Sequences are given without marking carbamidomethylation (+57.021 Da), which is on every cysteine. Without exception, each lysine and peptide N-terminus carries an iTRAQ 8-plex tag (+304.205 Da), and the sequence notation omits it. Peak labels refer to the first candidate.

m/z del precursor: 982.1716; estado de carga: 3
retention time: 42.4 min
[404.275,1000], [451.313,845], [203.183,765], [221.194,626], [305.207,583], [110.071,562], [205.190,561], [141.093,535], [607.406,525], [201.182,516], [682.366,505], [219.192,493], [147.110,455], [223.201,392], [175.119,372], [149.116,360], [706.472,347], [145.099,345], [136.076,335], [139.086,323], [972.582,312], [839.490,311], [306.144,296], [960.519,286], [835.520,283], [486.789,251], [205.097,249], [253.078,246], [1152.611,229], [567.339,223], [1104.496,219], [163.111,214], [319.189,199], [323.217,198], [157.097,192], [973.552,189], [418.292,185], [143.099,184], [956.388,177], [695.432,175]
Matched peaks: {"y1": 451.313, "y3": 607.406, "y4": 706.472, "y5": 835.520, "y6": 972.582, "y6²⁺": 486.789, "b1": 404.275, "b2": 567.339, "b3": 682.366, "Imm-H": 110.071, "Imm-Y": 136.076}
Sequences that fit:
1) VYDCFNSVEGQQLQHEVGVK (highly likely)
Mods: only the fixed ones | Molecular formula: C115[13C]14H202N34[15N]2O40S | Error: -2.7 ppm | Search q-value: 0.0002 | Species: Penaeus vannamei | Measured neutral mass: 2943.493 Da | Order not fixed by the main ion series: C4-Q14, G18-V19

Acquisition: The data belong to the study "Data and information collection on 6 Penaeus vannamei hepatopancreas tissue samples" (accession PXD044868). Sample organism: Penaeus vannamei. Sample conditions: material: hepatopancreas; treatment: white spot syndrome virus infection; time: 12 h post infection. Peptides were generated by digestion with trypsin. Data were collected on Q Exactive HF.